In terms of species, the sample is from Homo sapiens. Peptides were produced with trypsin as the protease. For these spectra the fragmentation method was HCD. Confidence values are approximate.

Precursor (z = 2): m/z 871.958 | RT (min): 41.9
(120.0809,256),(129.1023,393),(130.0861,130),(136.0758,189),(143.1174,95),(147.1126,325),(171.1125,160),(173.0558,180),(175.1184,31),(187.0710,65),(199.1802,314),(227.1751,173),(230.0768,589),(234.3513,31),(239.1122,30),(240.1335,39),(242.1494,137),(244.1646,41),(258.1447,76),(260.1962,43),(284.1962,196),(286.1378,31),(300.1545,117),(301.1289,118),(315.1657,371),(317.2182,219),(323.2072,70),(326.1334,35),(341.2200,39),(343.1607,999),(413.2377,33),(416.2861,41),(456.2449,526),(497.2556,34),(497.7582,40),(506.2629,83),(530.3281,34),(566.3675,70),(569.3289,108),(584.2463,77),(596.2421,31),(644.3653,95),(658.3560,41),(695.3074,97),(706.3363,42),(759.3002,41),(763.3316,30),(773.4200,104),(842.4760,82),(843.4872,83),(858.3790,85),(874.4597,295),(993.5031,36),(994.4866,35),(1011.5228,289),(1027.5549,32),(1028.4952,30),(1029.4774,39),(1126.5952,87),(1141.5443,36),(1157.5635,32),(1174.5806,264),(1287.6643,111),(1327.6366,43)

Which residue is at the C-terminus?
Lysine (K)

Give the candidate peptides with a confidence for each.
#1 (carb)-EGLLLYHTENNVGLK [0.99]

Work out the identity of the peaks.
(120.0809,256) ?,(129.1023,393) y1-H2O,(130.0861,130) y1-NH3,(136.0758,189) imm. Y,(143.1174,95) int. GL-CO,(147.1126,325) y1,(171.1125,160) int. GL,(173.0558,180) b1,(175.1184,31) ?,(187.0710,65) ?,(199.1802,314) int. LL-CO,(227.1751,173) int. LL,(230.0768,589) b2,(234.3513,31) ?,(239.1122,30) int. HT,(240.1335,39) ?,(242.1494,137) ?,(244.1646,41) ?,(258.1447,76) ?,(260.1962,43) y2,(284.1962,196) int. GLL,(286.1378,31) ?,(300.1545,117) ?,(301.1289,118) int. YH,(315.1657,371) a3,(317.2182,219) y3,(323.2072,70) ?,(326.1334,35) ?,(341.2200,39) ?,(343.1607,999) b3,(413.2377,33) ?,(416.2861,41) y4,(456.2449,526) b4,(497.2556,34) y9-H2O^2+,(497.7582,40) y9-H2O^2+ iso1,(506.2629,83) y9^2+,(530.3281,34) y5,(566.3675,70) ?,(569.3289,108) b5,(584.2463,77) ?,(596.2421,31) ?,(644.3653,95) y6,(658.3560,41) ?,(695.3074,97) ?,(706.3363,42) ?,(759.3002,41) ?,(763.3316,30) ?,(773.4200,104) y7,(842.4760,82) ?,(843.4872,83) ?,(858.3790,85) ?,(874.4597,295) y8,(993.5031,36) y9-H2O,(994.4866,35) y9-NH3,(1011.5228,289) y9,(1027.5549,32) ?,(1028.4952,30) ?,(1029.4774,39) ?,(1126.5952,87) ?,(1141.5443,36) ?,(1157.5635,32) y10-NH3,(1174.5806,264) y10,(1287.6643,111) y11,(1327.6366,43) b11

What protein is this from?
Tetraspanin-9 (TSPAN9, O75954), residues 121 to 135.

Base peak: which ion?
The signal at m/z 343.1607 is annotated b3: the first 3 residues (EGL), charge 1+.

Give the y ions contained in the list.
y1, y2, y3, y4, y5, y6, y7, y8, y9, y10 and y11.

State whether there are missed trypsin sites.
None were missed.